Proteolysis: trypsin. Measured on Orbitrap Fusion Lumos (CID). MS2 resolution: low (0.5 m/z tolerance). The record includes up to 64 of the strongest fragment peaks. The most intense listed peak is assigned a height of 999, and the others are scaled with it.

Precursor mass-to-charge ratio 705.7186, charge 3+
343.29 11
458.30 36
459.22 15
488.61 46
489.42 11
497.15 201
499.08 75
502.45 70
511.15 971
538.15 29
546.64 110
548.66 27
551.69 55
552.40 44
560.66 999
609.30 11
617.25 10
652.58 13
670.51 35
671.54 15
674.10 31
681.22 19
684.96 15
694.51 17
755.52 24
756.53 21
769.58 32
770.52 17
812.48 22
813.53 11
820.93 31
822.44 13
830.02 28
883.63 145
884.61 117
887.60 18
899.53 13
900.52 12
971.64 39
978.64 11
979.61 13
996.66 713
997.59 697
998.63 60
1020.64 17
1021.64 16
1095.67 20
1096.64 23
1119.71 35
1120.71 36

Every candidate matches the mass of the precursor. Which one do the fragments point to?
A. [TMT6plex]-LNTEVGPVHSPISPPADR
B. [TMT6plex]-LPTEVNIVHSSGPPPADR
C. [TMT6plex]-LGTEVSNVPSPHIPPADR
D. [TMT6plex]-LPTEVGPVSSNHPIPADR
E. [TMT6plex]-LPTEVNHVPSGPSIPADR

(E)
Per candidate, the matched b and y ions number 5 for A, 14 for B, 2 for C, 5 for D and 21 for E.

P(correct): 0.99
Identified fragments: [(560.66, "b8++"), (511.15, "b7++"), (996.66, "y10"), (883.63, "b6"), (499.08, "y10++"), (458.30, "y4"), (670.51, "b4"), (1119.71, "b8"), (769.58, "b5"), (674.10, "y13++"), (548.66, "y11++"), (755.52, "y7"), (812.48, "y8"), (1095.67, "y11"), (770.52, "b5 isotope"), (671.54, "b4 isotope"), (459.22, "y4 isotope"), (899.53, "y9"), (813.53, "y8 isotope")]